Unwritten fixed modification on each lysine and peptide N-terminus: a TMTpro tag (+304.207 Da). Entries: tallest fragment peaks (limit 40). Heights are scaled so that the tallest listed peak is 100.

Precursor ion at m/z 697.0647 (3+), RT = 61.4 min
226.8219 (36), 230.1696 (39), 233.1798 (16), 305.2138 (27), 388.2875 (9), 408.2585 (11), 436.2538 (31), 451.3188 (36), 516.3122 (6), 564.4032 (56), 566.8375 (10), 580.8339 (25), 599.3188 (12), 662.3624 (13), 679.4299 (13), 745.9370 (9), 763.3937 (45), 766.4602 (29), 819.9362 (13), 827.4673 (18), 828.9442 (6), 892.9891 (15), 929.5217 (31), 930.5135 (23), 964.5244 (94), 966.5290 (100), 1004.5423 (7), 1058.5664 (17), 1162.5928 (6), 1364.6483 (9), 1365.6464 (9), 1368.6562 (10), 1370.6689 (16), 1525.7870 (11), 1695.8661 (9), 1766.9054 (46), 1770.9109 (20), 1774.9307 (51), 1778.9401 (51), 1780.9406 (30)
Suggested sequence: MYKEYSDLK
Estimated probability: 0.99
Lower-ranked matches: none
Modified residues: only the fixed ones; Chemical formula: C77[13C]21H156N14[15N]6O26S; Calculated monoisotopic mass: 2088.1747 Da; Matched intensity: 40%; Bond coverage: 8 of 8; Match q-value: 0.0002; Source protein: UDP-N-acetylmuramoylalanine--D-glutamate ligase (murD, Q6MIF8); Position in protein: 1-9; Residues the ladder does not order: none
Labelled peaks: 305.21 [whole tag], 408.26 [a1], 436.25 [b1], 451.32 [y1], 516.31 [b3++], 564.40 [y2], 580.83 [b4++], 599.32 [b2], 662.36 [b5++], 679.43 [y3], 745.94 [y7++], 763.39 [b7++], 766.46 [y4], 819.94 [b8++], 827.47 [y8++], 929.52 [y5], 1058.57 [y6], 1525.79 [b7]

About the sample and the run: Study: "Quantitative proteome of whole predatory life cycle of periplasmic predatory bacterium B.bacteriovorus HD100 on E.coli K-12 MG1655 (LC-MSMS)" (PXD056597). Sample organism: Bdellovibrio bacteriovorus HD100. The sample: strain: HD100 and K-12 MG1655; material: cell pellet; genotype: wild type; medium: Ca/HEPES buffer. The proteins had been digested by trypsin. Instrument = Orbitrap Fusion Lumos.